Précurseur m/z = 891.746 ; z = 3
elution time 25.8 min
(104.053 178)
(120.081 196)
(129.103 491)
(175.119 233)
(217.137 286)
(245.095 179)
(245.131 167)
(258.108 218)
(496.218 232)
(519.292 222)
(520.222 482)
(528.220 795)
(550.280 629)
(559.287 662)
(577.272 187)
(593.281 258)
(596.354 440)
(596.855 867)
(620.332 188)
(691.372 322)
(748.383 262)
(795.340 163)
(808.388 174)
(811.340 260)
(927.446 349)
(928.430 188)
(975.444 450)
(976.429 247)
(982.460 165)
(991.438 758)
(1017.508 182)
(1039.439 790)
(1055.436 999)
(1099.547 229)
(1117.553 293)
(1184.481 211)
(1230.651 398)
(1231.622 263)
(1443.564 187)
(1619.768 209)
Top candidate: KAFTATAGPGNTLMQEPM(+15.99)SM(+15.99)AEAMR
How sure: 70%
Could also be: KAFTATAGPGNTLMQEPM(+15.99)SMAEAM(+15.99)R (15%)
Observed mass: 2672.216 Da
Fragment assignments (top candidate): immonium M = 104.05; immonium F = 120.08; y1 = 175.12; int(LM-CO) = 217.14; int(PM(+15.99)) = 245.10; int(LM) = 245.13; int(QE) = 258.11; y9-CH4SO(2+) = 496.22; b5 = 519.29; y9(2+) = 528.22; b12-H2O(2+) = 550.28; b12(2+) = 559.29; y5 = 577.27; b6 = 620.33; b7 = 691.37; y7 = 811.34; b19(2+) = 975.44; y9-CH4SO = 991.44; y9 = 1055.44; b12-H2O = 1099.55; b12 = 1117.55; y10 = 1184.48; b13 = 1230.65; y12 = 1443.56

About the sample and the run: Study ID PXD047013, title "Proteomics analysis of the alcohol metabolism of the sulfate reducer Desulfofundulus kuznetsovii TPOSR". Sample organism: Desulfofundulus sp. TPOSR. Recorded for this sample: strain: TPOSR (DSM 110707); genome: GCF_011393055.1; material: cells; treatment: lactate (20 mM) as electron donor; time: mid-exponential phase. Proteins were proteolysed with trypsin. The fragmentation method was HCD, and the measurements were made on Orbitrap Exploris 480.